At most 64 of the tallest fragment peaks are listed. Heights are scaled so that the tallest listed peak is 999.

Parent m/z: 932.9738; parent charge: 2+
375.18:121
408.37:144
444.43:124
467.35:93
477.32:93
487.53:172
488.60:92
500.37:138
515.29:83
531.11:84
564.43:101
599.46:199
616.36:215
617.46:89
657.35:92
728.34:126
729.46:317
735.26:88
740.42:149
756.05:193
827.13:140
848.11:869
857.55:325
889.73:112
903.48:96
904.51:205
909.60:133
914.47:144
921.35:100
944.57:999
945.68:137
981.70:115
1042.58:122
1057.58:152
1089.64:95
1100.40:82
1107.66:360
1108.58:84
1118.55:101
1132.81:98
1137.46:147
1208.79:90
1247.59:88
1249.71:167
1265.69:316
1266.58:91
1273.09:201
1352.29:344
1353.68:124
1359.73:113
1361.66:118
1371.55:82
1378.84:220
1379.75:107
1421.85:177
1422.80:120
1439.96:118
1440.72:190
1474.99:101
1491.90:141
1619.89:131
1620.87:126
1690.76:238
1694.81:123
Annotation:
616.36,y5
729.46,y6
857.55,y7
944.57,y8
1107.66,y9
1208.79,y10
1265.69,y11
756.05,y14 2+
1694.81,y16
848.11,y16 2+
657.35,b8
921.35,b10
1249.71,b13
1378.84,b14
1491.90,b15
1619.89,b16
1690.76,b17
599.46,y5-NH3
1089.64,y9-H2O
408.37,b5-H2O
740.42,b9-H2O
903.48,b10-H2O
1118.55,b12-H2O
1361.66,b14-NH3
904.51,y17 2+ or b10-NH3
617.46,y5 M+1
945.68,y8 M+1
1108.58,y9 M+1
1266.58,y11 M+1
1379.75,b14 M+1
1620.87,b16 M+1
Candidate: GLPSASSGTYSQLQ[+0.9840]LQAR (moderate) / GLPSASSGTYSQLQLQ[+0.9840]AR (very low)
Precursor neutral mass: 1863.933 Da

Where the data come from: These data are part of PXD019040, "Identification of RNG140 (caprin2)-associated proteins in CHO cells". Source organism: Rattus norvegicus. Conditions of this sample: strain: CHO; material: cells; genotype: stable expression of RNG140-GFP; treatment: anti-GFP immunoprecipitation; extract: immunoprecipitate, in-gel trypsin digest. The enzyme used for digestion was trypsin. Acquired on LTQ Orbitrap Elite. MS2 resolution: low (0.5 m/z tolerance).